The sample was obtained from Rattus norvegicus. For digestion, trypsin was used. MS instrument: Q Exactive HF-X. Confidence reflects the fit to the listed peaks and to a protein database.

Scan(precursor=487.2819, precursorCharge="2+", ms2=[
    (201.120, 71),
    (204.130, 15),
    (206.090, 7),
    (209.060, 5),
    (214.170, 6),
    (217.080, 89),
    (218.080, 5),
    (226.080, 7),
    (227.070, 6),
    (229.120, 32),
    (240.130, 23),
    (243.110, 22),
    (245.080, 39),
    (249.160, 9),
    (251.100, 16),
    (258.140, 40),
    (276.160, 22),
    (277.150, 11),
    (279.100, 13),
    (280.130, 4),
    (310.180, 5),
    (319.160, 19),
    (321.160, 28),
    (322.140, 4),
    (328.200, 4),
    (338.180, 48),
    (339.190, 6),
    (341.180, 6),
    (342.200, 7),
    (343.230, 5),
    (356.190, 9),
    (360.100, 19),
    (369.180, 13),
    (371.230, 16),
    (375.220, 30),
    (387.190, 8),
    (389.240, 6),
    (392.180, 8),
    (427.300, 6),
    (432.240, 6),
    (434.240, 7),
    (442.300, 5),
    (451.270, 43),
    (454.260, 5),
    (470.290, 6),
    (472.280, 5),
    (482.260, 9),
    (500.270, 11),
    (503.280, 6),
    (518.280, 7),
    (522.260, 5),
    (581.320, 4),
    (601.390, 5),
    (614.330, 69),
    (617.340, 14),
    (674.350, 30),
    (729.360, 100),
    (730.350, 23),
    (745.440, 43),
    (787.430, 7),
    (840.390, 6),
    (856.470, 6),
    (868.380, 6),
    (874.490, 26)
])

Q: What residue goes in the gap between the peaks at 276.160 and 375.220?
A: Peak-to-peak difference 99.060; matches valine (V), residue mass 99.068.

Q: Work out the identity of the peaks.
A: 201.120 a2, 229.120 b2, 258.140 a3, 276.160 y2, 342.200 internal IVE, 371.230 internal GSLI, 375.220 y3, 387.190 internal EGSL, 470.290 y4-H2O, 581.320 b6-H2O, 601.390 y5, 745.440 y7, 856.470 y8-H2O, 874.490 y8

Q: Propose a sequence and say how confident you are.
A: VEGSLIVEK
Estimated confidence: 0.98
Lower-ranked matches: none found

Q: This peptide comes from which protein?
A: 60 kDa heat shock protein, mitochondrial (Hspd1, P63039), residues 485 to 493; the same sequence is also encoded elsewhere (other genes: 1).

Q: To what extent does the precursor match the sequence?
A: Expected m/z 487.2819; deviation +0.1 ppm.